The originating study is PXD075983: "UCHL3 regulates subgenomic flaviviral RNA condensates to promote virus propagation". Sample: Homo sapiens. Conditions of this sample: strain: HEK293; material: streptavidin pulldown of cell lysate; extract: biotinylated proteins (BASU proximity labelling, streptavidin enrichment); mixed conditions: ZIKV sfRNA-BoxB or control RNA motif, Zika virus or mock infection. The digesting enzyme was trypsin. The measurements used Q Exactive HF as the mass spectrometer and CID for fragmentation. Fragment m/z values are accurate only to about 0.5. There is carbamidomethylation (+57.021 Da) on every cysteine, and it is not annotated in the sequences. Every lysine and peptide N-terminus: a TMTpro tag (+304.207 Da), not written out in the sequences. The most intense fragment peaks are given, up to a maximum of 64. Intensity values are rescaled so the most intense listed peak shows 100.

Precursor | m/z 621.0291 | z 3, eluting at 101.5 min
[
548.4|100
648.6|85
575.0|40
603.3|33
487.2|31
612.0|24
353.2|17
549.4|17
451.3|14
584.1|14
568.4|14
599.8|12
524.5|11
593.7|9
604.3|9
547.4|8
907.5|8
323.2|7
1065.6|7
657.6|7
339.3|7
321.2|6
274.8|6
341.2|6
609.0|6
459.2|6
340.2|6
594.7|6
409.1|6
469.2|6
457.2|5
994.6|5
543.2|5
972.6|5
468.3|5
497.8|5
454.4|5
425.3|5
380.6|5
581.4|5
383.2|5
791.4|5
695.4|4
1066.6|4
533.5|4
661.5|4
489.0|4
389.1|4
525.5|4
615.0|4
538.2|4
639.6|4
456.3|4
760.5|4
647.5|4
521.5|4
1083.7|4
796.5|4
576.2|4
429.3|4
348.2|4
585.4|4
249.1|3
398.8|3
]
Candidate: QTLLFSATM(+15.99)PK (0.99)
Mods: oxidation on M9 | Formula: C72[13C]14H143N15[15N]4O23S | Calculated mass: 1860.0676 Da | Matched intensity: 48% | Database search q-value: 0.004 | Protein match: Probable ATP-dependent RNA helicase DDX41 (DDX41, Q9UJV9) | Protein positions: 370-380 | Taxon: Homo sapiens | Measured neutral mass: 1860.065 Da
Peak labels: {"451.3": "y1", "524.5": "b7-18^2", "548.4": "y2", "549.4": "y2 iso1", "575.0": "b8-18^2", "584.1": "b8^2", "647.5": "b3", "648.6": "b9-18^2", "695.4": "y3", "760.5": "b4", "796.5": "y4", "907.5": "b5", "994.6": "b6", "1065.6": "b7", "1066.6": "b7 iso1"}